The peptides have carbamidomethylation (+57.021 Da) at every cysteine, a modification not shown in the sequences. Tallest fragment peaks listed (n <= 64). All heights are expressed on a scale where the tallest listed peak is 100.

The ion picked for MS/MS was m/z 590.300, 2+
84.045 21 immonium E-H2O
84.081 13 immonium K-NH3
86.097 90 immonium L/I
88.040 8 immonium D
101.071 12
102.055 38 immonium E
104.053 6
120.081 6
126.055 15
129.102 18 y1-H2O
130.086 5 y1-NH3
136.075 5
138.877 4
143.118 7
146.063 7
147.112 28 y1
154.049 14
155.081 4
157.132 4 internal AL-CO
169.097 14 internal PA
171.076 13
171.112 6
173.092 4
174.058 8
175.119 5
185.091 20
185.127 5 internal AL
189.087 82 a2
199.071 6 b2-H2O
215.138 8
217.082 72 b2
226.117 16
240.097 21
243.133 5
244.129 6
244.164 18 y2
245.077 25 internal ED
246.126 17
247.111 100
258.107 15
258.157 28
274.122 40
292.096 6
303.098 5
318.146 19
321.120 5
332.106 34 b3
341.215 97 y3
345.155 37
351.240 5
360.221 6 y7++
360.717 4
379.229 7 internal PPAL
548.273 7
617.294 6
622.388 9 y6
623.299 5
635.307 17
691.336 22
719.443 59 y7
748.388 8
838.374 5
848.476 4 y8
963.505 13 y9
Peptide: SEDEPPALPPK
Confidence: 99%
Molecular formula: C52H82N12O19; Explained intensity: 55%; Protein: Epidermal growth factor receptor substrate 15 (EPS15, P42566)

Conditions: The sample originates from Homo sapiens. Experimental condition: material: cord blood-derived erythroid cells; method: label-free, Q Exactive. The proteins underwent trypsin digestion. Precursors were fragmented using HCD.